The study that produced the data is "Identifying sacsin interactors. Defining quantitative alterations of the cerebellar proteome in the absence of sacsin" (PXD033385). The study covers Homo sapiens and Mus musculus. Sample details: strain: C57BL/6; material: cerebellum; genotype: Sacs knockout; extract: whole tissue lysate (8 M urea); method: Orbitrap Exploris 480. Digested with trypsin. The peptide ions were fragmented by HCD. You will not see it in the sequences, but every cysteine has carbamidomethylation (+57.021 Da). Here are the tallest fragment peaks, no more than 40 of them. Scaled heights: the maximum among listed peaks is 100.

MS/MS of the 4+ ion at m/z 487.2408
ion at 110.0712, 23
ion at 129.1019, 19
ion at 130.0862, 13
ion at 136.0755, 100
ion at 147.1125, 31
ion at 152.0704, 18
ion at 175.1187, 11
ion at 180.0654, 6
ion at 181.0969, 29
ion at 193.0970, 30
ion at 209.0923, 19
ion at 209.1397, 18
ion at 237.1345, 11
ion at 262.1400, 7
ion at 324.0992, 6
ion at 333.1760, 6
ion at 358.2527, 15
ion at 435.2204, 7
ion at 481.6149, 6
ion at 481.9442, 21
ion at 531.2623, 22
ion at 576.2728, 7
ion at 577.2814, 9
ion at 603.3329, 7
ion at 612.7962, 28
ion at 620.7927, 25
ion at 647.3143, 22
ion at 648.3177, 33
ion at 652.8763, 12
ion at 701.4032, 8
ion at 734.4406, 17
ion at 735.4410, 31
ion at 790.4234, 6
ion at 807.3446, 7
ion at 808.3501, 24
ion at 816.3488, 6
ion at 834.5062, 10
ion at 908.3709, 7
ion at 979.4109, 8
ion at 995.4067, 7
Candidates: {"RMFVNNEHDLQVCKR": 0.60}
Measured neutral mass: 1944.934 Da
Peak annotations: immonium H (110.0712), y1 (175.1187), b3 (435.2204), b5 (648.3177)